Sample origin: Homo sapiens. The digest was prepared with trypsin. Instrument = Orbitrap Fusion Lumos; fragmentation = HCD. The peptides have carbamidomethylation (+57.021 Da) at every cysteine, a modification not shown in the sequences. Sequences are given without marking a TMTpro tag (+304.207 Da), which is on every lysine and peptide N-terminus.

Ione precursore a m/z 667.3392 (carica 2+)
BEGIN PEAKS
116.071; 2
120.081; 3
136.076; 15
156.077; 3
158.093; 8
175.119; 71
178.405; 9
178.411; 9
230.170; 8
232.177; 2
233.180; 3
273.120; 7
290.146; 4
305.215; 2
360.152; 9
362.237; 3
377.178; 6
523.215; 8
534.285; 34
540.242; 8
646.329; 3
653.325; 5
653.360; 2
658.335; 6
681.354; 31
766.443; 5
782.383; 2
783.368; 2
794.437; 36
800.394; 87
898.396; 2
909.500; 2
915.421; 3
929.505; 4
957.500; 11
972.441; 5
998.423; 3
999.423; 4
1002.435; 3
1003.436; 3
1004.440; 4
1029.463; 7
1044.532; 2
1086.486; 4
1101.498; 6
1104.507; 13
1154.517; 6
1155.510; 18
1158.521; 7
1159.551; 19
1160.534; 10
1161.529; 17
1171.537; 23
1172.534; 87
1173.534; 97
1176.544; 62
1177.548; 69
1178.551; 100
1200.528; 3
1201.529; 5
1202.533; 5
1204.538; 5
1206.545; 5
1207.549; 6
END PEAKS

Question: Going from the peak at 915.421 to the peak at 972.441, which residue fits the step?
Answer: The gap is 57.020, which matches glycine (G), residue mass 57.021.

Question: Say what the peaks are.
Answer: 175.119 -> y1, 290.146 -> y2, 377.178 -> y3, 540.242 -> y4, 653.325 -> y5, 800.394 -> y6, 915.421 -> y7, 972.441 -> y8, 362.237 -> b1, 534.285 -> b3, 681.354 -> b4, 794.437 -> b5, 957.500 -> b6, 1044.532 -> b7, 1159.551 -> b8, 158.093 -> y1-NH3, 273.120 -> y2-NH3, 360.152 -> y3-NH3, 523.215 -> y4-NH3, 782.383 -> y6-H2O, 783.368 -> y6-NH3, 898.396 -> y7-NH3, 653.360 -> a4, 766.443 -> a5, 929.505 -> a6, 658.335 -> parent-H2O²⁺, 120.081 -> immonium F, 136.076 -> immonium Y, 305.215 -> whole tag

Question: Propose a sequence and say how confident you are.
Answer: GGDFLYSDR (very strong, 99%)